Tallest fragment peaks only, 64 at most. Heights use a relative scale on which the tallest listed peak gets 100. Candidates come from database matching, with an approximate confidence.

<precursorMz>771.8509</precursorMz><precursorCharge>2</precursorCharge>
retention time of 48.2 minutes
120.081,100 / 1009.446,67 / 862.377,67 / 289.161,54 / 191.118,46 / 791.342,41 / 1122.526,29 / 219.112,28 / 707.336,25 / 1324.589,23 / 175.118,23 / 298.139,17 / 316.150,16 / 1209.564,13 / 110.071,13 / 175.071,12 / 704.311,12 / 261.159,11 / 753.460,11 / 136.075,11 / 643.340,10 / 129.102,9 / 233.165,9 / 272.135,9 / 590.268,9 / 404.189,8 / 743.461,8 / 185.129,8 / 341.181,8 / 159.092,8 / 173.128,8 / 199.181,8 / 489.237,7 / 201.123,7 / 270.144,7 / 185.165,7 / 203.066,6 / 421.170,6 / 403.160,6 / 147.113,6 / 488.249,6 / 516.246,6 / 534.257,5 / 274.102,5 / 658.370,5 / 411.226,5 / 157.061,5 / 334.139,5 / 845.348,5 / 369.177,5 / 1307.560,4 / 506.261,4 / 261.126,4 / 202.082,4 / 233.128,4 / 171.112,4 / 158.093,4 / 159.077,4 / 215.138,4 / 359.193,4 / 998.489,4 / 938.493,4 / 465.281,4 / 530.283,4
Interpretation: FAN(+0.98)SLFASNWDNR - 0.99
Modifications: deamidation on N3
Monoisotopic mass: 1541.6899 Da
Cleavages seen: 11 of 12
Precursor neutral mass: 1541.687 Da
Interpreted peaks: imm(F) at 120.081, y1-NH3 at 158.093, internal AS at 159.077, imm(W) at 159.092, internal SL-CO at 173.128, internal N(+0.98)S-CO at 175.071, y1 at 175.118, a2 at 191.118, internal SL at 201.123, internal SN at 202.082, internal N(+0.98)S at 203.066, b2 at 219.112, internal LF-CO at 233.165, internal LF at 261.159, y2-NH3 at 272.135, internal AN(+0.98)S at 274.102, y2 at 289.161, internal N(+0.98)SL-H2O at 298.139, internal N(+0.98)SL at 316.150, b3 at 334.139, b4-H2O at 403.160, y3 at 404.189, b4 at 421.170, a5 at 506.261, b5-H2O at 516.246, b5 at 534.257, y4 at 590.268, y5 at 704.311, y6 at 791.342, y7-NH3 at 845.348, y7 at 862.377, y8 at 1009.446, y9 at 1122.526, y10 at 1209.564, y11-NH3 at 1307.560, y11 at 1324.589

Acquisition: Digestion protease: trypsin. Acquisition details: instrument Q Exactive, fragmentation HCD.